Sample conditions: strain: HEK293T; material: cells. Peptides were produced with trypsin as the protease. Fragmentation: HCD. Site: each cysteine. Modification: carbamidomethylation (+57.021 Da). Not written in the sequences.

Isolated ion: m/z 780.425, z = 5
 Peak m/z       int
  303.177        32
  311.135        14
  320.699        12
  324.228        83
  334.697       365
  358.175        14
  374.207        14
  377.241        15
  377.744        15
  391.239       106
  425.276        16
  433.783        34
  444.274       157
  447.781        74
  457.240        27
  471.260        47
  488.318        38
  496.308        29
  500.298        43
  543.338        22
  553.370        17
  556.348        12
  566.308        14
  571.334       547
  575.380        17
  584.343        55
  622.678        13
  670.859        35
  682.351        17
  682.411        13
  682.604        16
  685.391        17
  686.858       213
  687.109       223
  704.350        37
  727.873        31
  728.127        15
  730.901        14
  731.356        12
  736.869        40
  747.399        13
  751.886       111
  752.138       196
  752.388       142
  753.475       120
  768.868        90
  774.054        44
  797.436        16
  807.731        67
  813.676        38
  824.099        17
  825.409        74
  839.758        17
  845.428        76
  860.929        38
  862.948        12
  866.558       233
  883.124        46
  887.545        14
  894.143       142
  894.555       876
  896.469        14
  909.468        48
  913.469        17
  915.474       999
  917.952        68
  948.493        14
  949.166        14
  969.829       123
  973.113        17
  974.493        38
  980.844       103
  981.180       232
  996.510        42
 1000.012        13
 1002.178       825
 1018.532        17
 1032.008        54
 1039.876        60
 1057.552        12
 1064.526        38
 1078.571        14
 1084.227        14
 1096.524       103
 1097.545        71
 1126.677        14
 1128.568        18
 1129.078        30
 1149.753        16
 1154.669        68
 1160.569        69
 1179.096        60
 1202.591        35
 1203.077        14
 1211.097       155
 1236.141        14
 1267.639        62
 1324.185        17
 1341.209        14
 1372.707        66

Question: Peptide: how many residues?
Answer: Residue count: 33.

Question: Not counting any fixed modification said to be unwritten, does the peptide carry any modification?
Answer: Yes, the peptide has oxidation on M23.

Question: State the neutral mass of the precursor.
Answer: The value is 3897.089 Da, the product of (m/z − 1.00728) and 5.

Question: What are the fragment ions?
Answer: y23+++ (915.474) | b8 (894.555) | y25+++ (1002.178) | b5 (571.334) | b6++ (334.697) | a8 (866.558) | y7++ (444.274) | y20++ (1211.097) | y24+++ (969.829) | b7++ (391.239) | y18++ (1096.524) | y12++ (768.868) | int(PLI) (324.228) | y21+++ (845.428) | y13++ (825.409) | b8++ (447.781) | y19++ (1160.569) | y15++ (917.952) | b10 (1154.669) | y20+++ (807.731) | y23++ (1372.707) | y21++ (1267.639) | y26+++ (1039.876) | y20-CH4SO++ (1179.096) | int(PLIPY) (584.343) | y17++ (1032.008) | int(IPYP) (471.260) | y22+++ (883.124) | y19+++ (774.054) | b4 (500.298) | y12-CH4SO++ (736.869) | y4 (488.318) | y16++ (974.493) | y18-CH4SO++ (1064.526) | y14++ (860.929) | y11++ (704.350) | y20-NH3++ (1202.591) | y19-CH4SO++ iso1 (1129.078) | b9++ (496.308) | a5 (543.338) | y19-CH4SO++ (1128.568) | int(PLITK) (553.370) | int(PYPLIT) (685.391) | y22++ (1324.185) | int(PLIT) (425.276) | int(PYP) (358.175) | int(IPY) (374.207) | a10 (1126.677) | y9++ (566.308) | y7 (887.545) | int(PLITKE) (682.411) | y17-CH4SO++ (1000.012) | y18+++ (731.356)

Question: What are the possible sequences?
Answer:
1. RFPVAPLIPYPLITKEDINAIEM[Oxidation]EEDKRDLISR - very strong